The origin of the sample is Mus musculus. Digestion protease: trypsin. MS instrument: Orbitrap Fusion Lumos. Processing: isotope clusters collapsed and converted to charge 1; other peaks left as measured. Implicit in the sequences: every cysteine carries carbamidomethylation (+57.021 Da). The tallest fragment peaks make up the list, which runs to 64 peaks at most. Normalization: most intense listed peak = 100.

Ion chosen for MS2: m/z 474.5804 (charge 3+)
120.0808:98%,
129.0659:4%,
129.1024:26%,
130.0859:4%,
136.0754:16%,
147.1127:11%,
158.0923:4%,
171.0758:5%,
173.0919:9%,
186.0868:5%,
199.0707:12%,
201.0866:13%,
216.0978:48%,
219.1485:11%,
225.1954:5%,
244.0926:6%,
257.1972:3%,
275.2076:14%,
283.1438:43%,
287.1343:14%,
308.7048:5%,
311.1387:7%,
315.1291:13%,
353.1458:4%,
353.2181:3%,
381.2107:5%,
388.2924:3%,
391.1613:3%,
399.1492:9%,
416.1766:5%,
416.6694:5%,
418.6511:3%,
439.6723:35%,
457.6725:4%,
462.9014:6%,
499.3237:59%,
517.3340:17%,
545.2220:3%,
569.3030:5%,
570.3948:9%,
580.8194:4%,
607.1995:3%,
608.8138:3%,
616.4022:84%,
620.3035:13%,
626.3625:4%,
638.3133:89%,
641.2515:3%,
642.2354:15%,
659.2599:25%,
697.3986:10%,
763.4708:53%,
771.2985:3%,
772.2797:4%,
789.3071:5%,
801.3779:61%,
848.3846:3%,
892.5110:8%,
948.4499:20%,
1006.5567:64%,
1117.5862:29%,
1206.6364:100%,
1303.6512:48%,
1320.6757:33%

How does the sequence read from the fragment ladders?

Charge 3+ and m/z 474.5804 put the neutral mass of the precursor at 1420.719 Da.

y series, C-terminal residue first, counted from water plus a proton (19.018):
y1 147.1127: +128.0949 = K
y2 275.2076: +128.0949 = K
y3 388.2924: +113.0848 = L/I
y4 517.3340: +129.0416 = maybe E
y5 616.4022: +99.0682 = V
y6 763.4708: +147.0686 = F
y7 892.5110: +129.0402 = E
y8 1006.5567: +114.0457 = N
y10 1206.6364: +200.0797 = a gap consistent with A + E
y11 1320.6757: +114.0393 = N
The last y ion falls 101.05 short of MH+, which corresponds to T

Take a proton (1.007) as the start and read the b series from the N-terminus:
b2 216.0978: +215.0905 = a gap consistent with N + T, or Q + S
b3 287.1343: +71.0365 = A
b4 416.1766: +129.0423 = E
b6 659.2599: +243.0833 = a gap consistent with D + Q, or E + N, or G + W

Partial sequence: TNAENEFV(129.0416 Da)LKK. I and L are not distinguished.

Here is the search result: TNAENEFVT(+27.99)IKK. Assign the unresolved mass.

- T(+27.99): calculated 129.043, observed 129.0416
The whole peptide comes to 1420.720 Da, against 1420.719 measured.

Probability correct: 90%
Fragment assignments: 147.1127 y1, 275.2076 y2, 388.2924 y3, 517.3340 y4, 616.4022 y5, 308.7048 y5^2, 763.4708 y6, 892.5110 y7, 1006.5567 y8, 1206.6364 y10, 1320.6757 y11, 216.0978 b2, 287.1343 b3, 416.1766 b4, 659.2599 b6, 638.3133 b11^2, 129.1024 y1-H2O, 130.0859 y1-NH3, 257.1972 y2-H2O, 499.3237 y4-H2O, 1117.5862 y9-H2O, 1303.6512 y11-NH3, 199.0707 b2-NH3, 399.1492 b4-NH3, 641.2515 b6-H2O, 642.2354 b6-NH3, 789.3071 b7-NH3, 158.0923 NA-CO internal, 173.0919 AE-CO internal, 186.0868 NA internal, 201.0866 AE internal, 244.0926 EN internal, 315.1291 NAE internal, 391.1613 NEF internal, 120.0808 F immonium